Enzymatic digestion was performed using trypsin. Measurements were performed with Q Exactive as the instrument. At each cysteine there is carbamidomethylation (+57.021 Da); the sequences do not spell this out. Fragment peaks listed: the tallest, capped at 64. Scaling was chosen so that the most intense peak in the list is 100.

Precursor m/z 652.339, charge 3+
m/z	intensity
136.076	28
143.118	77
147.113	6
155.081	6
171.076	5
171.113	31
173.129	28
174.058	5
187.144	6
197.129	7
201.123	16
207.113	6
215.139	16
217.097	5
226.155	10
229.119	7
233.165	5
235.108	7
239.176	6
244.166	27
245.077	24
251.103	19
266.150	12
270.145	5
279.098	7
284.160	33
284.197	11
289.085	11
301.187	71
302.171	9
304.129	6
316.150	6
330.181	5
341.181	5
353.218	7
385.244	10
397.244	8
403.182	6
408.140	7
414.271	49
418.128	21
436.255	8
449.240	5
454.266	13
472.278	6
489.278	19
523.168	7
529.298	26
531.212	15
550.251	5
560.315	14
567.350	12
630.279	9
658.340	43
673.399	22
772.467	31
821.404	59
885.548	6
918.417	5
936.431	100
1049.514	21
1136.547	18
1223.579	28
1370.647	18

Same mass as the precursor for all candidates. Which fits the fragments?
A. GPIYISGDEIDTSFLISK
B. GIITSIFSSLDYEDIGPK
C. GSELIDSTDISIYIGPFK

B - GIITSIFSSLDYEDIGPK.

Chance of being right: 0.99
Interpreted peaks:
y1 +K	147.113
y2 +P	244.166
y3 +G	301.187
y4 +I	414.271
y5 +D	529.298
y6 +E	658.340
y7 +Y	821.404
y8 +D	936.431
y9 +L	1049.514
y10 +S	1136.547
y11 +S	1223.579
y12 +F	1370.647
b2 +GI	171.113
b3 +I	284.197
b4 +T	385.244
b5 +S	472.278
y2-18	226.155
y3-17	284.160
y4-17	397.244
y8-18	918.417
b5-18	454.266
b6-18	567.350
a2	143.118
internal-GP	155.081
internal-SI-28	173.129
internal-IT-28	187.144
internal-IT-18	197.129
internal-SI	201.123
internal-FS-28	207.113
internal-IT	215.139
internal-FS-18	217.097
internal-LD	229.119
internal-FS	235.108
internal-ED	245.077
internal-DY-28	251.103
internal-DY	279.098
internal-ITS	302.171
internal-SLD	316.150
internal-SSLD	403.182
internal-DYE	408.140
internal-TSIF	449.240
internal-DYED	523.168
imm. Y	136.076